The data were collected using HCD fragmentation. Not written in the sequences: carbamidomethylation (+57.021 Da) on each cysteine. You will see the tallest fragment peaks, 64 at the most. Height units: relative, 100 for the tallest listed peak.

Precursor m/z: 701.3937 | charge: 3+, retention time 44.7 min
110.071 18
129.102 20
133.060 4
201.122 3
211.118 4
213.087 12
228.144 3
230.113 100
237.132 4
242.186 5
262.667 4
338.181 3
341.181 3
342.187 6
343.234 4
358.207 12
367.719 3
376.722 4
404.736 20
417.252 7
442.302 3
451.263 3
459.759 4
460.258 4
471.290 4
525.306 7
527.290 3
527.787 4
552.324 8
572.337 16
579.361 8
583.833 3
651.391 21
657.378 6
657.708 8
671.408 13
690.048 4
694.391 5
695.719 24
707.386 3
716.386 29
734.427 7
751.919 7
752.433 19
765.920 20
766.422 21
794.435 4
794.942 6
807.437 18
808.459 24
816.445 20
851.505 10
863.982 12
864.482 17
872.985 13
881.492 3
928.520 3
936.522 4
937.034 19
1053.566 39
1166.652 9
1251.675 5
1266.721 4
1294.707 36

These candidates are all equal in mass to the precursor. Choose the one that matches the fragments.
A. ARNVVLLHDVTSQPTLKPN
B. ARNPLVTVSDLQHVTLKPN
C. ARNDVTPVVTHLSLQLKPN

B: ARNPLVTVSDLQHVTLKPN.

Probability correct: 99%
Interpreted peaks: {"110.071": "imm H", "133.060": "y1", "201.122": "int. VT", "211.118": "b2-17", "213.087": "y2-17", "228.144": "b2", "230.113": "y2", "237.132": "int. HV", "242.186": "int. LK", "338.181": "int. HVT", "341.181": "y3-17", "342.187": "b3", "343.234": "int. TLK", "358.207": "y3", "367.719": "b7-18^2", "376.722": "b7^2", "404.736": "y7^2", "417.252": "b8-18^2", "442.302": "int. VTLK", "451.263": "int. HVTL", "459.759": "y8-18^2", "460.258": "y8-18^2 isotope", "471.290": "y4", "525.306": "y9^2", "527.290": "b10^2", "527.787": "b10^2 isotope", "552.324": "b5", "572.337": "y5", "583.833": "b11^2", "651.391": "b6", "671.408": "y6", "695.719": "p-17^3", "707.386": "b13-18^2", "716.386": "b13^2", "734.427": "b7-18", "752.433": "b7", "765.920": "b14^2", "766.422": "b14^2 isotope", "807.437": "b15-18^2", "808.459": "y7", "816.445": "b15^2", "851.505": "b8", "863.982": "b16-18^2", "864.482": "b16-18^2 isotope", "872.985": "b16^2", "928.520": "b17-17^2", "936.522": "y8", "937.034": "b17^2", "1053.566": "b10", "1166.652": "b11", "1251.675": "y11", "1294.707": "b12"}